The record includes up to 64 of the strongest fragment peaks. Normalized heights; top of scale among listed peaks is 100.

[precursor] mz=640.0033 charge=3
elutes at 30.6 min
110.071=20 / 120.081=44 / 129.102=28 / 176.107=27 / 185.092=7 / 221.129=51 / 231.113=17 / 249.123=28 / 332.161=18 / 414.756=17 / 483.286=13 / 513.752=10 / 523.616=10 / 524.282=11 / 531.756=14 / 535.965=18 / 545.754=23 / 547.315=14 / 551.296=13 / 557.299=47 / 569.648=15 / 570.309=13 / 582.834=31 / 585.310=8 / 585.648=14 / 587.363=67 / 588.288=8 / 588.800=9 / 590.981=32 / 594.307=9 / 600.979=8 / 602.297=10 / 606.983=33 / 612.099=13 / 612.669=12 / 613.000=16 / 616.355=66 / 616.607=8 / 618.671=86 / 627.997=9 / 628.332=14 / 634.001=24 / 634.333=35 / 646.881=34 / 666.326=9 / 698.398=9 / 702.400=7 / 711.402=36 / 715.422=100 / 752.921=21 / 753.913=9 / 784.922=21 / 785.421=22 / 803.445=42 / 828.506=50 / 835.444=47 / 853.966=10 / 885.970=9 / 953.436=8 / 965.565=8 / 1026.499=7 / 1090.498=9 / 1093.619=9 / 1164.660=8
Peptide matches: {"FTTM[Oxidation]EKAGAHLQGGAKRV": "confident"}
Modifications: oxidation on M4
Calculated mass: 1916.9891 Da
Mass error: -0.5 ppm
Protein: Glyceraldehyde-3-phosphate dehydrogenase (GAPDH, P04406)
Location: 102-119
Observed mass: 1916.988 Da
Fragment matches:
715.422 y7
618.671 precursor-CH4SO^3
587.363 y6
221.129 a2
828.506 y8
835.444 y16^2
557.299 y16^3
120.081 immonium F
803.445 y16-CH4SO^2
711.402 y14^2
634.333 precursor-NH3^3
646.881 y13^2
590.981 y17^3
582.834 y12^2
249.123 b2
634.001 precursor-H2O^3
545.754 b10^2
785.421 y15^2 iso1
784.922 y15^2
752.921 y15-CH4SO^2
110.071 immonium H
332.161 b3-H2O
231.113 b2-H2O
414.756 y8^2
547.315 y11^2
483.286 y9^2
853.966 y17-CH4SO^2
602.297 b11^2
523.616 y15^3
1093.619 y11
666.326 b12^2
698.398 y7-NH3
885.970 y17^2
1090.498 b10
953.436 b9
1164.660 y12
965.565 y9
1026.499 b10-CH4SO
702.400 y14-H2O^2

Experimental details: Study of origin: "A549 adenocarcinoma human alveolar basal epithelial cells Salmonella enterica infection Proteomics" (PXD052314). Species listed for the study: Escherichia coli and Homo sapiens. Recorded for this sample: strain: A549; material: cells. Undigested sample; no protease applied. Precursors were fragmented using HCD; instrument: Orbitrap Exploris 480.